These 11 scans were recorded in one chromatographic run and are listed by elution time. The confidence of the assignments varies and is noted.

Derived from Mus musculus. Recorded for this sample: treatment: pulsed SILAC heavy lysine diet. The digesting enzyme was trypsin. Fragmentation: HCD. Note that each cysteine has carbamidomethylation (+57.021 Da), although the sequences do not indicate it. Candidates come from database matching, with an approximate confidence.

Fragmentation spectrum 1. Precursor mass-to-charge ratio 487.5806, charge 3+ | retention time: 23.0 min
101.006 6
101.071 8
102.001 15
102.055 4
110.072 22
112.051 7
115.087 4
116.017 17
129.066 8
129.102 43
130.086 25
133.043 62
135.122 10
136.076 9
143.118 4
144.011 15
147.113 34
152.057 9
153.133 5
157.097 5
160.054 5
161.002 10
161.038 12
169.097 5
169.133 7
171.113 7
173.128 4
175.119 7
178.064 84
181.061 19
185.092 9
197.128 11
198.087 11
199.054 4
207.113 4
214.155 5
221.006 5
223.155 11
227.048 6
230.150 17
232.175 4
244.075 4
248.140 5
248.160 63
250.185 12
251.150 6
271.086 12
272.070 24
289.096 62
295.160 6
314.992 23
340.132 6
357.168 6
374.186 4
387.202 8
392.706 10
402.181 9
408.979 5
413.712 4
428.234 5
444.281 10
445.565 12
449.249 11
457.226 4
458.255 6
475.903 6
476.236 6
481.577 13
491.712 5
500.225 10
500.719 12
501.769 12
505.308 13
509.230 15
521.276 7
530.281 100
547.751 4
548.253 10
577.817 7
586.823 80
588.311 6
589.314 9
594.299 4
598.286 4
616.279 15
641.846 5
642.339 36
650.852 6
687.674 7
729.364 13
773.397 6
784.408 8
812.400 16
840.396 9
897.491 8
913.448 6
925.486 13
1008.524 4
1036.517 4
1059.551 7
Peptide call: CQIGSSNRNPVTK
P(correct): 99%
Assignments:
immonium Q: 101.071
y1-H2O+: 129.102
y1-NH3+: 130.086
a1+: 133.043
int. IG-CO: 143.118
y1+: 147.113
int. PV-CO: 169.133
int. IG: 171.113
int. PV: 197.128
y2-H2O+: 230.150
y2+: 248.160
b2-H2O+: 271.086
b2-NH3+: 272.070
b2+: 289.096
a3+: 374.186
b3+: 402.181
y4+: 444.281
y8-H2O++: 449.249
y8++: 458.255
precursor-H2O+++: 481.577
b9-H2O++: 500.225
b9-NH3++: 500.719
y9++: 501.769
b9++: 509.230
y10-H2O++: 521.276
y10++: 530.281
y11-H2O++: 577.817
y11++: 586.823
b11-H2O++: 598.286
y12-H2O++: 641.846
y12-NH3++: 642.339
y12++: 650.852
y8-H2O+: 897.491
y10+: 1059.551

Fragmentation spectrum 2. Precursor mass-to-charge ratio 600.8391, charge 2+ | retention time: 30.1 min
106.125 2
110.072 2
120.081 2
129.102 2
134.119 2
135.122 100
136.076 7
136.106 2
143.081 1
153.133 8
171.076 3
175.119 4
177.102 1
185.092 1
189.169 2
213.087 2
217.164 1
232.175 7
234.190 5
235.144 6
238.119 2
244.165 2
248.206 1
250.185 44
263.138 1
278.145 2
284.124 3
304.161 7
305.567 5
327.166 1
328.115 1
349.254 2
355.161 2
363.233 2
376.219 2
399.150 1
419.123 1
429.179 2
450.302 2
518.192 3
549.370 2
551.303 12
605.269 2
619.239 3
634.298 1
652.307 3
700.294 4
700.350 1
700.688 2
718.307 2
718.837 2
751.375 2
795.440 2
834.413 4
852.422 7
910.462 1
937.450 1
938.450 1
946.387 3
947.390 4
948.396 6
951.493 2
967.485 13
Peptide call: VK[Label:13C(6)]GDMDVTVPK[Label:13C(6)]
P(correct): 99%
Assignments:
y1-H2O+: 135.122
y1-NH3+: 136.106
y1+: 153.133
b2-NH3+: 217.164
y2-H2O+: 232.175
b2+: 234.190
y2+: 250.185
y3+: 349.254
int. GDMD: 419.123
y4+: 450.302
y5+: 549.370
y10++: 551.303
b6-H2O+: 634.298
b6+: 652.307
b7+: 751.375
y7+: 795.440
b8-H2O+: 834.413
b8+: 852.422
y8+: 910.462
b9+: 951.493
y9+: 967.485

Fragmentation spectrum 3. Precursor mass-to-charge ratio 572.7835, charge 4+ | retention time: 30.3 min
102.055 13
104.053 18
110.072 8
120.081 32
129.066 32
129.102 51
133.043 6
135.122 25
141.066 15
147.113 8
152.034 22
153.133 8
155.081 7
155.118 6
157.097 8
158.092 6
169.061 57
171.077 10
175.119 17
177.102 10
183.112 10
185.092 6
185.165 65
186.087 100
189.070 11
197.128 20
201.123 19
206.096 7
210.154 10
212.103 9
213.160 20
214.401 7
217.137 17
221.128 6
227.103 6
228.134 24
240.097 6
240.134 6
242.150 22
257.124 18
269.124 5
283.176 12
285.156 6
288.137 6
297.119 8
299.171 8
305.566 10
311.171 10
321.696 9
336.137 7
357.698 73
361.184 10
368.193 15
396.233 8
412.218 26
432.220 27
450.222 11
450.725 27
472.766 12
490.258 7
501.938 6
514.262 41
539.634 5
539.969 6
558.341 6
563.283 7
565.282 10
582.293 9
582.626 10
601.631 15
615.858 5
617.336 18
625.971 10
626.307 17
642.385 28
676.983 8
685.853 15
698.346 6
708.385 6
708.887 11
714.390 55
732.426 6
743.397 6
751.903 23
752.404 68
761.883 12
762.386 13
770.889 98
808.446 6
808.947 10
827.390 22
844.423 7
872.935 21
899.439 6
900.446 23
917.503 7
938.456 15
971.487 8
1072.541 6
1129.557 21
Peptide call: GQAGVMGFP[Oxidation]GP[Oxidation]KGTAGEPGKAGER
P(correct): 75%
Assignments:
immonium E: 102.055
immonium M: 104.053
immonium F: 120.081
int. AG: 129.066
int. GV-CO: 129.102
int. PG: 155.081
int. GV: 157.097
a2+: 158.092
b2-NH3+: 169.061
int. P[Oxidation]G: 171.077
y1+: 175.119
b2+: 186.087
int. MG: 189.070
int. EP: 227.103
int. AGV: 228.134
b3-NH3+: 240.097
int. P[Oxidation]K: 242.150
b3+: 257.124
int. PGK: 283.176
int. GVM: 288.137
b4-NH3+: 297.119
int. GP[Oxidation]K: 299.171
int. MGF: 336.137
y7++: 357.698
y3+: 361.184
int. P[Oxidation]GP[Oxidation]K: 412.218
y4+: 432.220
y9++: 450.725
y16+++: 514.262
y17+++: 563.283
y12++: 565.282
y18+++: 582.293
y18+++ 13C: 582.626
y6+: 617.336
y19+++: 625.971
y19+++ 13C: 626.307
y14++: 685.853
y7+: 714.390
y16-H2O++: 761.883
y16-H2O++ 13C: 762.386
y16++: 770.889
b18-H2O++: 827.390
y17++: 844.423
y18++: 872.935
y9+: 900.446
y19++: 938.456
y10+: 971.487
y11+: 1072.541
y12+: 1129.557

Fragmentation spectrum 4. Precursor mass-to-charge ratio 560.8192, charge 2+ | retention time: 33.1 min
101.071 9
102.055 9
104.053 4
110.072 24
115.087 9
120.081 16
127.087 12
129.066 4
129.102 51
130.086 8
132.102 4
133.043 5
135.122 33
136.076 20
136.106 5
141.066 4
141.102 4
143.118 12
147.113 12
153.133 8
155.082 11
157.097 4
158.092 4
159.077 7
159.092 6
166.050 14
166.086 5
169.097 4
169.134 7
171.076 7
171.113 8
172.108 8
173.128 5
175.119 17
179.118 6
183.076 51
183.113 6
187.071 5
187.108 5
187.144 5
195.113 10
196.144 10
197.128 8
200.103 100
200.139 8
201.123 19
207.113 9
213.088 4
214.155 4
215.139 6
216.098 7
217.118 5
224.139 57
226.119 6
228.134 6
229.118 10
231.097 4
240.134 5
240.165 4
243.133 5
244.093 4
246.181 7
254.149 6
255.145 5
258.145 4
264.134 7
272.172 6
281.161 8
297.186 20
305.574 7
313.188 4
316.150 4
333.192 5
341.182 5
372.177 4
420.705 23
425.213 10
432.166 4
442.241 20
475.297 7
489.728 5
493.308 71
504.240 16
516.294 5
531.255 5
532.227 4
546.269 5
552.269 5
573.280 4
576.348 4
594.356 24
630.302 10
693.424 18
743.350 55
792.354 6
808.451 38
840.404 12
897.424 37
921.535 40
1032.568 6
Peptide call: AQIDVTPVGSK[Label:13C(6)]
P(correct): 99%
Assignments:
immonium Q: 101.071
y1-H2O+: 135.122
y1-NH3+: 136.106
y1+: 153.133
a2+: 172.108
b2-NH3+: 183.076
b2+: 200.103
y2+: 240.165
int. PVG: 254.149
y3+: 297.186
b3+: 313.188
int. DVT: 316.150
int. PVGS: 341.182
y5-H2O+: 475.297
y5+: 493.308
y10-H2O++: 516.294
y6-H2O+: 576.348
y6+: 594.356
y7+: 693.424
y8+: 808.451
y9+: 921.535
y10-NH3+: 1032.568

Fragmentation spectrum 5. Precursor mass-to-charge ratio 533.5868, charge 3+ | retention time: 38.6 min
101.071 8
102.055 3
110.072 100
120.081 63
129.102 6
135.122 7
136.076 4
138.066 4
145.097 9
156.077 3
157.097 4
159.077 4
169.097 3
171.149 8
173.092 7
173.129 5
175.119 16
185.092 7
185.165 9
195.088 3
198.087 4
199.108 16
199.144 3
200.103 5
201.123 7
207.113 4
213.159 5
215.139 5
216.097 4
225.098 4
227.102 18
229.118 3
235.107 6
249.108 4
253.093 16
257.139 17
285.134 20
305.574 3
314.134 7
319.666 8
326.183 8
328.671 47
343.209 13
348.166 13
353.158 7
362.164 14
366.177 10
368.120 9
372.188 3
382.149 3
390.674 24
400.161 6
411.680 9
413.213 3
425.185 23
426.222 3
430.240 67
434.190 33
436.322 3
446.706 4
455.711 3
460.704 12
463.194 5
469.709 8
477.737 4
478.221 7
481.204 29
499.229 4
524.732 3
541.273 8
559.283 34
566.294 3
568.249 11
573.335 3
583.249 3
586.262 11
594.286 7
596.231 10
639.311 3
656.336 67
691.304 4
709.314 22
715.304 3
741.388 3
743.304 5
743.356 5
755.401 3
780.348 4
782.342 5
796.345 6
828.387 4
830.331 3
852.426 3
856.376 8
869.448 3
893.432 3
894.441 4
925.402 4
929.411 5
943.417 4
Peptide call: IDHDLDFSPESPAR
P(correct): 99%
Assignments:
immonium E: 102.055
immonium H: 110.072
immonium F: 120.081
int. SP-CO: 157.097
int. PA: 169.097
y1+: 175.119
int. SP: 185.092
int. PE-CO: 199.108
a2+: 201.123
y4-NH3++: 207.113
int. DH-CO: 225.098
int. PE: 227.102
b2+: 229.118
int. FS: 235.107
int. DH: 253.093
int. SPE: 314.134
y6-H2O++: 319.666
y3-NH3+: 326.183
y6++: 328.671
y3+: 343.209
b3-H2O+: 348.166
b3+: 366.177
int. DHD: 368.120
y7++: 372.188
y4-NH3+: 413.213
y4+: 430.240
b4-H2O+: 463.194
b4+: 481.204
y5-H2O+: 541.273
y5+: 559.283
a5+: 566.294
b5+: 594.286
y6-NH3+: 639.311
y6+: 656.336
b6-H2O+: 691.304
b6+: 709.314
a7+: 828.387
b7+: 856.376
b8-H2O+: 925.402
b8+: 943.417

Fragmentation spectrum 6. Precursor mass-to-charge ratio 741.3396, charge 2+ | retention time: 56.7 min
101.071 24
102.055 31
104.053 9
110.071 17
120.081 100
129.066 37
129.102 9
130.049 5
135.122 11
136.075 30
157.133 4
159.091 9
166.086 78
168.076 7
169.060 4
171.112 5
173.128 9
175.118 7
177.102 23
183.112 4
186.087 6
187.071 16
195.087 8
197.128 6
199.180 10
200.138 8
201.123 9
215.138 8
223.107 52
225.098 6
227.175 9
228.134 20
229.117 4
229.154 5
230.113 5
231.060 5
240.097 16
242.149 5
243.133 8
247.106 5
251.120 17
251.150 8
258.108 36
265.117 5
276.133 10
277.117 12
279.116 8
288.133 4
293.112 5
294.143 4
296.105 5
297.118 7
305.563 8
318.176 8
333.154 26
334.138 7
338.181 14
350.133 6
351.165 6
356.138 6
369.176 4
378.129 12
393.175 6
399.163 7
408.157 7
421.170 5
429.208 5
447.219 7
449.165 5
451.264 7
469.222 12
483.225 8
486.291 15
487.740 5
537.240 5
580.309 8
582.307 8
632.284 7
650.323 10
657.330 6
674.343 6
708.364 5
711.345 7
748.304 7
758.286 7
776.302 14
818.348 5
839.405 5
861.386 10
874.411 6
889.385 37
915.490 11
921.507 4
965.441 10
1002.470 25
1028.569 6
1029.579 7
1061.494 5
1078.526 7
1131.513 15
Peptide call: AGEYMSHLLEQGF
P(correct): 99%
Assignments:
a2+: 101.071
immonium E: 102.055
immonium M: 104.053
immonium H: 110.071
immonium F: 120.081
b2+: 129.066
immonium Y: 136.075
y1+: 166.086
int. GE-H2O: 169.060
int. QG: 186.087
int. GE: 187.071
int. LL-CO: 199.180
int. LE-CO: 215.138
y2+: 223.107
int. SH: 225.098
int. LL: 227.175
a3+: 230.113
b3-H2O+: 240.097
int. LE: 243.133
int. HL: 251.150
b3+: 258.108
int. EY-CO: 265.117
int. EY: 293.112
y3-H2O+: 333.154
y3-NH3+: 334.138
int. SHL: 338.181
int. GEY: 350.133
y3+: 351.165
int. MSH: 356.138
a4+: 393.175
b4+: 421.170
int. SHLL: 451.264
int. MSHL: 469.222
a7+: 748.304
b7-H2O+: 758.286
b7+: 776.302
a8+: 861.386
b8+: 889.385
b9+: 1002.470
b10+: 1131.513

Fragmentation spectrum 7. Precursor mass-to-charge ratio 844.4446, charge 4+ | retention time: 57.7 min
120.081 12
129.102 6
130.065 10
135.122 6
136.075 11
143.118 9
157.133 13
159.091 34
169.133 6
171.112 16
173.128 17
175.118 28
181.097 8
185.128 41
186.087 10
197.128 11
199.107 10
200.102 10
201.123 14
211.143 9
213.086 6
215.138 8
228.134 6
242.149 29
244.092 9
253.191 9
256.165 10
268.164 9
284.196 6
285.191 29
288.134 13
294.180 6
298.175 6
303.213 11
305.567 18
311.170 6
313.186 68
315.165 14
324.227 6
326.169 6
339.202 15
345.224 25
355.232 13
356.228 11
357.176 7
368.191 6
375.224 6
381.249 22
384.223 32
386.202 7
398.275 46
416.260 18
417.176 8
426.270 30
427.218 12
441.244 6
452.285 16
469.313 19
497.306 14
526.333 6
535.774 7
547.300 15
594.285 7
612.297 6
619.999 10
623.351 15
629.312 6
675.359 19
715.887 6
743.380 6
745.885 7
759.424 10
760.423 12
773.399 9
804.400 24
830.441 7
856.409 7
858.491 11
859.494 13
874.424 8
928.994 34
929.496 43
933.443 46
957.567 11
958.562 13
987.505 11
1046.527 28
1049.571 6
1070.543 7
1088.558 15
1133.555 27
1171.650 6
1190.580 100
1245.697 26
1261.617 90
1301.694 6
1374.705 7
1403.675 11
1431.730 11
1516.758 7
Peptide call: EVSRDSVTITWEIPTIDGGAPVNNYIIEKR via the M+2 peak
P(correct): 90%
Assignments:
immonium Y: 136.075
immonium W: 159.091
y1+: 175.118
a2+: 201.123
y2+: 303.213
b10-H2O++: 535.774
y10++: 623.351
b11-NH3++: 629.312
y13++: 715.887
y14++: 773.399
b8-H2O+: 856.409
b8+: 874.424
y17++: 928.994
y25+++: 929.496
b9+: 987.505
y8+: 1049.571
b10-H2O+: 1070.543
b10+: 1088.558
y10+: 1245.697
b12+: 1403.675
b13+: 1516.758

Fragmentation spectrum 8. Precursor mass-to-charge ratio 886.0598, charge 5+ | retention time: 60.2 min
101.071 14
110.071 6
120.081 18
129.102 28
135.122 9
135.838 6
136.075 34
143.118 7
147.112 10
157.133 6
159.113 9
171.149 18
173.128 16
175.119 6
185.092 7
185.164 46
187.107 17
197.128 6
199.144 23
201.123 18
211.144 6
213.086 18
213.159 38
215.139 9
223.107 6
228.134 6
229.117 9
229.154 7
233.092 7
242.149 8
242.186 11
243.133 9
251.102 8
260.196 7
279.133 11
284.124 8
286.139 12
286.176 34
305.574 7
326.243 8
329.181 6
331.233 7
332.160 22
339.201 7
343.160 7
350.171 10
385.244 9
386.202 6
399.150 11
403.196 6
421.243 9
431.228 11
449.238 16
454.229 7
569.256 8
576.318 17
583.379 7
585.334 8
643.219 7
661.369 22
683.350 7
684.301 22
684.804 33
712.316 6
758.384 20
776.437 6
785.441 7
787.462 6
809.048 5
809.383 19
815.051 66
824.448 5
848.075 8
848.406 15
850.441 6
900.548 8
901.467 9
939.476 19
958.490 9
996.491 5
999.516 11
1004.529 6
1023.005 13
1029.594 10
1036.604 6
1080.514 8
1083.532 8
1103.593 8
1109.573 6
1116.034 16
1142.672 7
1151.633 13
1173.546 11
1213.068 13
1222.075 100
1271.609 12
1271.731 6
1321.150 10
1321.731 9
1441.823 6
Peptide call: VILKEPDLQDLGIYSVVVPDADEDTSASHTLTEEELNKLK via the M+2 peak
P(correct): 90%
Assignments:
immonium Q: 101.071
immonium H: 110.071
y1-H2O+: 129.102
immonium Y: 136.075
y1+: 147.112
a2+: 185.164
b2+: 213.159
y2-H2O+: 242.186
y2+: 260.196
int. PDA: 284.124
int. DLG: 286.139
int. SVV: 286.176
b3+: 326.243
int. YSV-H2O: 332.160
int. YSV: 350.171
int. SVVV: 385.244
int. PDAD: 399.150
int. YSVV: 449.238
int. PDLQ: 454.229
int. PDLQD: 569.256
b10++: 576.318
b5+: 583.379
int. PDADED: 643.219
b12++: 661.369
y22+++: 815.051
y23+++: 848.075
y23+++ 13C: 848.406
y15++: 850.441
y17++: 958.490
y18++: 1023.005
b9+: 1036.604
y19++: 1080.514
y9+: 1103.593
y20++: 1116.034
b10+: 1151.633
y21++: 1173.546
y22-H2O++: 1213.068
y22++: 1222.075
y23++: 1271.609
y24++: 1321.150
b12+: 1321.731

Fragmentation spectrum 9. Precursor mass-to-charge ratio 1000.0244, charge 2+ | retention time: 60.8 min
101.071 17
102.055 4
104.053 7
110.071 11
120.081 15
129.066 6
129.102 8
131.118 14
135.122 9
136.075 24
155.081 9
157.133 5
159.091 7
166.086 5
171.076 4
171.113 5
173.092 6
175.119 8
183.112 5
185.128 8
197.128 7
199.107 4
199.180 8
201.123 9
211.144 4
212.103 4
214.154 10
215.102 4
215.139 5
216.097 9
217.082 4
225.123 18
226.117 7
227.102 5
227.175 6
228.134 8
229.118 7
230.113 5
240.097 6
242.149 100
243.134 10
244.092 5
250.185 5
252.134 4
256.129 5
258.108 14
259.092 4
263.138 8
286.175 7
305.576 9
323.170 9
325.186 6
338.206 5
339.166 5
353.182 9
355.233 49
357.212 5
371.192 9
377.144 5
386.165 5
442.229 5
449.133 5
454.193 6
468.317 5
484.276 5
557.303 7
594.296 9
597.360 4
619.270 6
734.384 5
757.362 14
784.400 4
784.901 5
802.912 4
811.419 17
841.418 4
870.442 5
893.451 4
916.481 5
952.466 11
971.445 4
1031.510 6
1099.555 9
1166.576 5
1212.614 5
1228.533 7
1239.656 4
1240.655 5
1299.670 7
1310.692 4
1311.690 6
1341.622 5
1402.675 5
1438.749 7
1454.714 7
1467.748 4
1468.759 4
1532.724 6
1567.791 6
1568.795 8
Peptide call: IQLLEEELDRAQEQLAT
P(correct): 99%
Assignments:
immonium Q: 101.071
y1-H2O+: 102.055
y2-H2O+: 173.092
a2+: 214.154
b2-NH3+: 225.123
b2+: 242.149
y3-H2O+: 286.175
b3-NH3+: 338.206
int. EQL-H2O: 353.182
b3+: 355.233
int. EQL: 371.192
int. QEQ: 386.165
int. EQLA: 442.229
b4+: 468.317
int. QLLE: 484.276
b5+: 597.360
y13-H2O++: 757.362
b13++: 784.400
b13++ 13C: 784.901
y15-H2O++: 870.442
y8+: 916.481
y9+: 1031.510
b10+: 1239.656
b10+ 13C: 1240.655
b11+: 1310.692
b11+ 13C: 1311.690
y12+: 1402.675
b12+: 1438.749
b13+: 1567.791
b13+ 13C: 1568.795

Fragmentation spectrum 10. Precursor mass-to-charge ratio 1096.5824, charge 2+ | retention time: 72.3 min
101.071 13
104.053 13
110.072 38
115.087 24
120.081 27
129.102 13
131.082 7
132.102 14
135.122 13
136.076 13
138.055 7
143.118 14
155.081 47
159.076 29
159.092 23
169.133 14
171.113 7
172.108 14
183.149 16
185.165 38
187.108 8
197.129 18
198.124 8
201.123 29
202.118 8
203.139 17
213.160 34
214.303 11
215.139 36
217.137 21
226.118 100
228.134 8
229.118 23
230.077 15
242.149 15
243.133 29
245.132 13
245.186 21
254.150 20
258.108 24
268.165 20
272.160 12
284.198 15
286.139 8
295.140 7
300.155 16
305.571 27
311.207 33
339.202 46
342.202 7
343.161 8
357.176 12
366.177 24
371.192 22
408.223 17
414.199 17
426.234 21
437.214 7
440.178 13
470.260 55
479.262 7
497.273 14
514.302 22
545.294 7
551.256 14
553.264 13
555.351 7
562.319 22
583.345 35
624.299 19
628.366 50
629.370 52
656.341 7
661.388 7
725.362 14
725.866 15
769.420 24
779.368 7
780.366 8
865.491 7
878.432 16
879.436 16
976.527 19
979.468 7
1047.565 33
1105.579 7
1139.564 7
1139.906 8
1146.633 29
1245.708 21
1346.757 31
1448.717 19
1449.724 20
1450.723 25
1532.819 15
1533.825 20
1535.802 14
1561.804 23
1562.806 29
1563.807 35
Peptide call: ETSRLAWTVVASEVVTNSLK via the M+2 peak
P(correct): 65%
Assignments:
y1-H2O+: 129.102
immonium W: 159.092
y5-NH3+: 545.294
y5+: 562.319
y6+: 661.388
y9+: 976.527
y10+: 1047.565
y11+: 1146.633
y12+: 1245.708
y13+: 1346.757
y14+: 1532.819
y14+ 13C: 1533.825

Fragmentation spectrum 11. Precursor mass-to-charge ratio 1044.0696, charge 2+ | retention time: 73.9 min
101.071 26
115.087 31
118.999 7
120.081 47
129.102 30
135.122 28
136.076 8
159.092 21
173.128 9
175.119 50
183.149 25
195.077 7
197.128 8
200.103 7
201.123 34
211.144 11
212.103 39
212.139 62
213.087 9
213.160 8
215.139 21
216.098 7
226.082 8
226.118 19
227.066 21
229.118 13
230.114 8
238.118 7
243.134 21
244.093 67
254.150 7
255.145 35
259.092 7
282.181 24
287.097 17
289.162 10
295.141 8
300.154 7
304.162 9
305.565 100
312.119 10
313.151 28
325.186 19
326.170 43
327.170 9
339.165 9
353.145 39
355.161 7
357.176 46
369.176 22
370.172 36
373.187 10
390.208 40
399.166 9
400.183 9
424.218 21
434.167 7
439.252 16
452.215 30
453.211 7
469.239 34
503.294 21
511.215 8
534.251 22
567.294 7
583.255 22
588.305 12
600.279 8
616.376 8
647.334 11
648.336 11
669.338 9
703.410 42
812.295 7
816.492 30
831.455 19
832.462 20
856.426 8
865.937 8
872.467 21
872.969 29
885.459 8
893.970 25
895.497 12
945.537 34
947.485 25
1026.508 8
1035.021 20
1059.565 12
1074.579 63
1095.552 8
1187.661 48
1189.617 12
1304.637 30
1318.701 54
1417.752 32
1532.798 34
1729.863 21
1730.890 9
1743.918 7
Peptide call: ISVPRDVMLEELSLLTNR via the M+2 peak
P(correct): 90%
Assignments:
a2+: 173.128
y1+: 175.119
b2+: 201.123
b3-H2O+: 282.181
y2+: 289.162
y3-NH3+: 373.187
y3+: 390.208
y4+: 503.294
y5+: 616.376
y6+: 703.410
y7+: 816.492
y8+: 945.537
y9+: 1074.579
y10+: 1187.661
y11+: 1318.701
y13+: 1532.798